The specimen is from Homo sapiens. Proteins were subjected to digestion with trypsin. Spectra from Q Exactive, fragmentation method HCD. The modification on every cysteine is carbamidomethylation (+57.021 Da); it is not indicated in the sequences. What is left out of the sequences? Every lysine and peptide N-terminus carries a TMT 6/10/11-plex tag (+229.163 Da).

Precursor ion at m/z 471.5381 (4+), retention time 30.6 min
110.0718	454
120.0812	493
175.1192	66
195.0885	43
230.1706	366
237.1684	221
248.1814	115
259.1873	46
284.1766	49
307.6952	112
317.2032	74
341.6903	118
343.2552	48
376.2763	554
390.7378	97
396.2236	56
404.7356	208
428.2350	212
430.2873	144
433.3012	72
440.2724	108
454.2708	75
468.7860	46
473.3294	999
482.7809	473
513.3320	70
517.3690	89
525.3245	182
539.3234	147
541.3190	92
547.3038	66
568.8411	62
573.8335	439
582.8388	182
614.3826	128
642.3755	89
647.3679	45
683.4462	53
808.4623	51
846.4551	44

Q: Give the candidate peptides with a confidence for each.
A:
1. LRN[Deamidated]GHVGISFVPK: 99%

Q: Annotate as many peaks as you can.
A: y2 at 473.3294; y1 at 376.2763; imm. F at 120.0812; b7++ at 482.7809; imm. H at 110.0718; b9-H2O++ at 573.8335; intact tag at 230.1706; y2++ at 237.1684; b5++ at 404.7356; b9++ at 582.8388; b8++ at 539.3234; b3 at 614.3826; b3++ at 307.6952; b6++ at 454.2708; b5-NH3++ at 396.2236; b5 at 808.4623; b1 at 343.2552; b10-H2O++ at 647.3679; int(GH) at 195.0885

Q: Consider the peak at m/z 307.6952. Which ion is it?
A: mz=307.6952; ion=b3++; description=the first 3 residues (LRN), charge 2+